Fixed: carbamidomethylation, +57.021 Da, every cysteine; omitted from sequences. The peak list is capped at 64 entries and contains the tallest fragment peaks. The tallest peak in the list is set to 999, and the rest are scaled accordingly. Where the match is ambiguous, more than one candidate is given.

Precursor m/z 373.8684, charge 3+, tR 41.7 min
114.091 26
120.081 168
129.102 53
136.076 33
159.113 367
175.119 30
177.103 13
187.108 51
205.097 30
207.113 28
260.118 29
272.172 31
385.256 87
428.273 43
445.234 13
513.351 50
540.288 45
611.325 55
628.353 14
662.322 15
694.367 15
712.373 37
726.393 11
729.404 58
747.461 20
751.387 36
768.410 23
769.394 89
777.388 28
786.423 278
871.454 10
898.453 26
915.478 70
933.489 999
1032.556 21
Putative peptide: SVFGTAERPR (confidence 0.99)
Modified residues: none
Matched intensity: 83%
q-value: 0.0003
Observed mass: 1118.583 Da
Order not shown by the fragments: A6-E7
Fragment annotation: {"120.081": "imm. F", "159.113": "a2", "175.119": "y1", "177.103": "int FG-CO", "187.108": "b2", "205.097": "int FG", "272.172": "y2", "428.273": "y3", "540.288": "y4-NH3", "611.325": "y5-NH3", "628.353": "y5", "712.373": "y6-NH3", "729.404": "y6", "768.410": "y7-H2O", "769.394": "y7-NH3", "786.423": "y7", "915.478": "y8-H2O", "933.489": "y8", "1032.556": "y9"}

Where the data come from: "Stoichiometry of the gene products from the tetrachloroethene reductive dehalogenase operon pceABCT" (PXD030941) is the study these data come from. Enzymatic digestion was performed using trypsin. What were the spectra measured on? Orbitrap Exploris 480.